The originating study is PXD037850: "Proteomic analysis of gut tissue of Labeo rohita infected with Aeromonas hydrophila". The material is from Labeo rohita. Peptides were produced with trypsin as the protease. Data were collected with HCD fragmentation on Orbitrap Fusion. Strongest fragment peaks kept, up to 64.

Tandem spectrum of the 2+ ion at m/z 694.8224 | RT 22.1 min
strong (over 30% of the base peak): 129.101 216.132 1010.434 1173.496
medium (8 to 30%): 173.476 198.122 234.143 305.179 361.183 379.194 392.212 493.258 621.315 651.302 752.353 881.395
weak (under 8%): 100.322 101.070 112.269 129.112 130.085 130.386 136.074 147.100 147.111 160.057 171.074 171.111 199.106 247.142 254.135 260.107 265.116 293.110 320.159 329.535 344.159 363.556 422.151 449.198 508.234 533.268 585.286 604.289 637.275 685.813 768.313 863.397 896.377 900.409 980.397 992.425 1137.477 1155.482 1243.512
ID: SKYEEMQTSASK, probability 0.99
PTMs: none | Monoisotopic mass: 1387.6289 Da | Precursor error: +0.9 ppm | Matched intensity: 89% | Backbone bonds with an ion: 11 of 11 | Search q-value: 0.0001
Explained peaks: imm(Q) 101.070 | y1-H2O+ 129.101 | y1-NH3+ 130.085 | imm(Y) 136.074 | y1+ 147.111 | b2-H2O+ 198.122 | b2-NH3+ 199.106 | b2+ 216.132 | y2+ 234.143 | internal YE-CO 265.116 | internal YE 293.110 | y3+ 305.179 | b3-H2O+ 361.183 | b3+ 379.194 | y4+ 392.212 | internal YEE 422.151 | y5+ 493.258 | b4+ 508.234 | y6-NH3+ 604.289 | y6+ 621.315 | b5+ 637.275 | y11++ 651.302 | prec-H2O++ 685.813 | y7+ 752.353 | b6+ 768.313 | y8+ 881.395 | b7+ 896.377 | b8-NH3+ 980.397 | y9-H2O+ 992.425 | y9+ 1010.434 | b10-H2O+ 1137.477 | b10+ 1155.482 | y10+ 1173.496